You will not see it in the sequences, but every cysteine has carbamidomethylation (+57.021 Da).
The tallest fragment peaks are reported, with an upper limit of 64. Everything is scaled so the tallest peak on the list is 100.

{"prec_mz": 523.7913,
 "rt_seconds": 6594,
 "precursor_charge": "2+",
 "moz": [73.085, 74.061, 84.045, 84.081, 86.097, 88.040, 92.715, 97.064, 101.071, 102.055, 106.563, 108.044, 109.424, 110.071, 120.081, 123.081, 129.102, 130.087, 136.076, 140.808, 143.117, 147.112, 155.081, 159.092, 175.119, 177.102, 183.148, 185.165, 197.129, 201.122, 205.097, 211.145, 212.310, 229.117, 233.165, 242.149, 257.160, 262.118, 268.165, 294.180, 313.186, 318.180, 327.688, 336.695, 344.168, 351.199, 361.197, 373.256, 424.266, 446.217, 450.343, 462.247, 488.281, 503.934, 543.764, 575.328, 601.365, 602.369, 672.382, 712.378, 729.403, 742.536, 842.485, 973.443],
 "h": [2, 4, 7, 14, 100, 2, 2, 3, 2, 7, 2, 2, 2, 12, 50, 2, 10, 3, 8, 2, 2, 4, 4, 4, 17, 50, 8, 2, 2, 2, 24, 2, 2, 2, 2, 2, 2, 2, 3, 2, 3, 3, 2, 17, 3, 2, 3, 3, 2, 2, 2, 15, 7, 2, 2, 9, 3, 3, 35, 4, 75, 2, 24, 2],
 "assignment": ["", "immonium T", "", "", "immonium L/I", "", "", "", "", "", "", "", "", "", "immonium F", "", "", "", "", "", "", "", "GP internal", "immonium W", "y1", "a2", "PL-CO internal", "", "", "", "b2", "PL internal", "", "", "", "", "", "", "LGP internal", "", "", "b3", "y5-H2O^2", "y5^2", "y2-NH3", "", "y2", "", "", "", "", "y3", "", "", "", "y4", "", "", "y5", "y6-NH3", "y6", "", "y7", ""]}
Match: GFLGPLTWR (near certain)
Elemental formula: C51H75N13O11
Mass error: -2.7 ppm
Bond coverage: 7 of 8
Neutral mass: 1045.568 Da

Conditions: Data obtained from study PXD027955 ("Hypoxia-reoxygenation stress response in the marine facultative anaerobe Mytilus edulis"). The specimen is from Mytilus edulis. Experimental condition: material: digestive gland mitochondria; extract: phosphoprotein enrichment; treatment: hypoxia-reoxygenation (10 min anoxia, 15 min reoxygenation). Cleaved with trypsin. The measurements were made on Q Exactive.